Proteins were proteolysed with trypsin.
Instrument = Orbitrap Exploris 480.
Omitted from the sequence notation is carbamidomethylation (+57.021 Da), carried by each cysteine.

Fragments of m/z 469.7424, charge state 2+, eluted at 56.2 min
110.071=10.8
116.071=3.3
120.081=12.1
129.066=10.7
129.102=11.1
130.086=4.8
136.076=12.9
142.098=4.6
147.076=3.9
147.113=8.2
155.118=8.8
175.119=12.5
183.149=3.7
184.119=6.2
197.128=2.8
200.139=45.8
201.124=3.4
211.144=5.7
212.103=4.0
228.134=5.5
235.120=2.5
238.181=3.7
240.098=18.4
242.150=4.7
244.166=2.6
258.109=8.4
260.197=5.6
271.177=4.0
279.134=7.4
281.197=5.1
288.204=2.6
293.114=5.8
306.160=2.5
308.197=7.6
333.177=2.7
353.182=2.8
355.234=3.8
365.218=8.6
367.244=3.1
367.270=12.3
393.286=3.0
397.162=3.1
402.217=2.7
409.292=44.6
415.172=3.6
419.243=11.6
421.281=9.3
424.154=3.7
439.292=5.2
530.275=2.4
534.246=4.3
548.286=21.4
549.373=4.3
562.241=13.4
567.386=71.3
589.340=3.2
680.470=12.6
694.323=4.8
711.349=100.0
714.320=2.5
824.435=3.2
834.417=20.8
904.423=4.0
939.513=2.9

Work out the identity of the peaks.
y(1) +R (175.119), y(2) +I (288.204), y(3) +M (419.243), y(4) +E (548.286), y(5) +Y (711.349), y(6) +I (824.435), b(2) +NI (228.134), y(2)-NH3 (271.177), y(3)-NH3 (402.217), y(4)-H2O (530.275), y(5)-NH3 (694.323), a(2) (200.139), YEM internal (424.154), immonium Y (136.076)

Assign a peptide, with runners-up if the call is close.
NIYEMIR, probability 99%

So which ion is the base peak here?
m/z 711.349, ion y(5), the last 5 residues (YEMIR), charge 1+.

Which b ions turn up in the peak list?
b2.

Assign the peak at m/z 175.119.
m/z 175.119 is due to y(1), that is, the last residue (R), charge 1+.